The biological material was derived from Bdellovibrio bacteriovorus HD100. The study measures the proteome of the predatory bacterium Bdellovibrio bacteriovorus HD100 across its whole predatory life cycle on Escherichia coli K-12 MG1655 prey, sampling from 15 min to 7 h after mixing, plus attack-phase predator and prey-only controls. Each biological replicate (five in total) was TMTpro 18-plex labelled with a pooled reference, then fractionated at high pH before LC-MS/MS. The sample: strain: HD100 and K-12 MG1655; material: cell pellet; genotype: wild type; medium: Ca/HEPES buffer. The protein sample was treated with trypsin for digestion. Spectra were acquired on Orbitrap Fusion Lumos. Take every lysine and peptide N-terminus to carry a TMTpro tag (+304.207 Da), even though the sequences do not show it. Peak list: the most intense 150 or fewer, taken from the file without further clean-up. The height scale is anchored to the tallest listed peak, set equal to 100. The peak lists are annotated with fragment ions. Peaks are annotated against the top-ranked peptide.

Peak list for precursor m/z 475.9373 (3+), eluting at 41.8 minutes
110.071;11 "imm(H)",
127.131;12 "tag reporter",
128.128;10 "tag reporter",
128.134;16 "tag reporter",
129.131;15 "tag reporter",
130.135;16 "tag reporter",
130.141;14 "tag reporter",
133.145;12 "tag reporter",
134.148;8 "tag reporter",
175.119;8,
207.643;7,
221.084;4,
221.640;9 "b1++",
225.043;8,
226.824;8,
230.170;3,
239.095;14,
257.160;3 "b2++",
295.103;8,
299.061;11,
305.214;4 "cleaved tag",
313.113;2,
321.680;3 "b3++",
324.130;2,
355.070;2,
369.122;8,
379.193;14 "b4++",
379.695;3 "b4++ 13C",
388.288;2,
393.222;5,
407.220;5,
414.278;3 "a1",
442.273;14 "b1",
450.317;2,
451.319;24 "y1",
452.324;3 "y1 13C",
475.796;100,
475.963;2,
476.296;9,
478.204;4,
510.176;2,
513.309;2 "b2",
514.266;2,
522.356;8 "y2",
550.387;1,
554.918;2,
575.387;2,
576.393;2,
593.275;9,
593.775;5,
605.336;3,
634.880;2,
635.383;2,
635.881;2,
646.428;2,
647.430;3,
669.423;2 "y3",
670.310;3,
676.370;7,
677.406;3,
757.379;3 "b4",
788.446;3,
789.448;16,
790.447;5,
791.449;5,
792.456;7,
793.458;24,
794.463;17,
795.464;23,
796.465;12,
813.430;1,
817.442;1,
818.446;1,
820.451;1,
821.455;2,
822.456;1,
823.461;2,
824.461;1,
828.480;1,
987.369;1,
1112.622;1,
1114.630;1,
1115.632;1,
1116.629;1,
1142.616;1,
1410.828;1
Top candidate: HAEDFAK
Match probability: 99%
Runners-up: -
Chemical formula: C52[13C]14H102N12[15N]4O18
Monoisotopic mass: 1424.7909 Da
Precursor mass error: -0.6 ppm
Matched intensity: 35%
Protein: Uncharacterized protein (Bd2386, Q6MKK2)
Location: 268-274
Species: Bdellovibrio bacteriovorus